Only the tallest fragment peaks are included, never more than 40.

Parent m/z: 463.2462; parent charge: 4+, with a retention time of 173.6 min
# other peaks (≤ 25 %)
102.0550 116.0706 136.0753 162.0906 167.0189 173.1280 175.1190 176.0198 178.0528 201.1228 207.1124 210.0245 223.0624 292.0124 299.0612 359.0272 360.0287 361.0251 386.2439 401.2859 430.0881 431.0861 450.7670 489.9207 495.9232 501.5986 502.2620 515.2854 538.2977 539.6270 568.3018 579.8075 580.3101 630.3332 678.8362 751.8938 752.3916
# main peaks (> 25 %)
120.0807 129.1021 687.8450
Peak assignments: imm(E) 102.06, imm(F) 120.08, SL-CO internal 173.13, y1 175.12, SL internal 201.12, a2 207.11, y6 2+ 386.24, y3 401.29, y7 2+ 450.77, y12 3+ 501.60, y8 2+ 515.29, y14 3+ 568.30, y9 2+ 579.81, y9 2+ 13C 580.31, y10 2+ 630.33, y11-H2O 2+ 678.84, y11 2+ 687.85, y12 2+ 751.89, y12 2+ 13C 752.39
First choice: FSLKDTEEEVRDIIR - 99%
PTMs: none
Chemical formula: C80H132N22O28
Theoretical neutral mass: 1848.9581 Da
Mass error: -1.3 ppm
Intensity explained: 66%
Backbone bonds with an ion: 10 of 14
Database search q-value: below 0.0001
Protein: Ryanodine receptor 2 (Ryr2, E9Q401)
Measured neutral mass: 1848.956 Da

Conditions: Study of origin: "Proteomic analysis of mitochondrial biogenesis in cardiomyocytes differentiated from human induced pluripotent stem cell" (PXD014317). Organisms in this study: Homo sapiens and Mus musculus. Recorded for this sample: material: heart; time: adult (90 days); extract: mitochondria-enriched protein extract. Cleavage enzyme: trypsin. Data acquired on Q Exactive.